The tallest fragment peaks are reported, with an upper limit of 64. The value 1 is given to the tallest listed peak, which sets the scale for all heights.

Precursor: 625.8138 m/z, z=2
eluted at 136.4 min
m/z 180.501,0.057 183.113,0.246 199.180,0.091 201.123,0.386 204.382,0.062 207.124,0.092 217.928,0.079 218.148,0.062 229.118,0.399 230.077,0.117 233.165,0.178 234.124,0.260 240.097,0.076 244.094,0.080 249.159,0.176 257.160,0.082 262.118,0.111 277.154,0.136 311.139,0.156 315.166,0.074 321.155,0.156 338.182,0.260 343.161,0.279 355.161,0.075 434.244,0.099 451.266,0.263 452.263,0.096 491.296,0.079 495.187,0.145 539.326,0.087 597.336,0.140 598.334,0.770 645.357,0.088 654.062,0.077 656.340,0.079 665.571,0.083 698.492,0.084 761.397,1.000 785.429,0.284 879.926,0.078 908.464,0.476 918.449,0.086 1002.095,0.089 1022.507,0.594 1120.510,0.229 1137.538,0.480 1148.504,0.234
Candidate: LDNFYFIYR [confident]
Mods: none; Molecular formula: C62H83N13O15; Precursor error: -0.1 ppm; Intensity explained: 69%; Bonds covered: 7 of 8; Protein match: Uncharacterized protein (CT1305, Q8KCV5)
Assigned peaks:
338.182 → y2
451.266 → y3
598.334 → y4
761.397 → y5
908.464 → y6
1022.507 → y7
1137.538 → y8
229.118 → b2
343.161 → b3
321.155 → y2-NH3
434.244 → y3-NH3
1120.510 → y8-NH3
201.123 → a2
315.166 → a3
230.077 → internal DN
234.124 → internal NF-CO
249.159 → internal IY-CO
262.118 → internal NF
277.154 → internal IY
311.139 → internal FY

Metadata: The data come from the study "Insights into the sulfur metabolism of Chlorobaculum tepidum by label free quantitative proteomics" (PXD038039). The sample material stems from Chlorobaculum tepidum TLS. Recorded for this sample: material: whole cell lysate; time: 40 hours post incubation. Protein cleavage by trypsin. Fragmented using HCD.